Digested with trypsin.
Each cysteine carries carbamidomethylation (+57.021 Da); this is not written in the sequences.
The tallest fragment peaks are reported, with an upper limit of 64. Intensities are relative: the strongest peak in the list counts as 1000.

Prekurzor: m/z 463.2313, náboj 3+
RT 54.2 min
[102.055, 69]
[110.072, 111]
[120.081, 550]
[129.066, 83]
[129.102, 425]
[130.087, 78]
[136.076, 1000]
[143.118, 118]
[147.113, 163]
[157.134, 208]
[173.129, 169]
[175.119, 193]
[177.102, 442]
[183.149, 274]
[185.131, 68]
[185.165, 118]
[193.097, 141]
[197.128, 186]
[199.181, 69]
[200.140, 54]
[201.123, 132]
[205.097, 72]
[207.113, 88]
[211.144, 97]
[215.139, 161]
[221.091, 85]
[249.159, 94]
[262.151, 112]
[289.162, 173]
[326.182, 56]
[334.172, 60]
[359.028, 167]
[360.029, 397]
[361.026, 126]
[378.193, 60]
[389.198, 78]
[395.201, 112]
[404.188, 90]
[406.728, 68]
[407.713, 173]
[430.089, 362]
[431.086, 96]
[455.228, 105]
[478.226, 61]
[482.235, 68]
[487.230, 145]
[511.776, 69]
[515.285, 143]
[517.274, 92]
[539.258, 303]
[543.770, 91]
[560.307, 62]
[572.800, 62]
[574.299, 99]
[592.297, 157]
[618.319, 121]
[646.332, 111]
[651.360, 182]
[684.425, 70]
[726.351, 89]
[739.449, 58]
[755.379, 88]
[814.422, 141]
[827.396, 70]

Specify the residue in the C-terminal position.
Arginine [R].

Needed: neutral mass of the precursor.
By the relation M = (m/z − 1.00728) × 3, M is 1386.672 Da.

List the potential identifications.
* GFPIAM(ox)HTLDGGR [0.99]

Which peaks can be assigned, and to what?
120.081 -> imm(F); 177.102 -> a(2); 175.119 -> y(1); 289.162 -> y(3); 592.297 -> y(11)^2+; 487.230 -> y(9)^2+; 618.319 -> y(6); 395.201 -> y(11)^3+; 110.072 -> imm(H); 455.228 -> y(9)-CH4SO^2+; 517.274 -> y(5); 543.770 -> y(10)^2+; 404.188 -> y(4); 755.379 -> y(7); 205.097 -> b(2); 511.776 -> y(10)-CH4SO^2+; 478.226 -> y(9)-H2O^2+; 378.193 -> y(7)^2+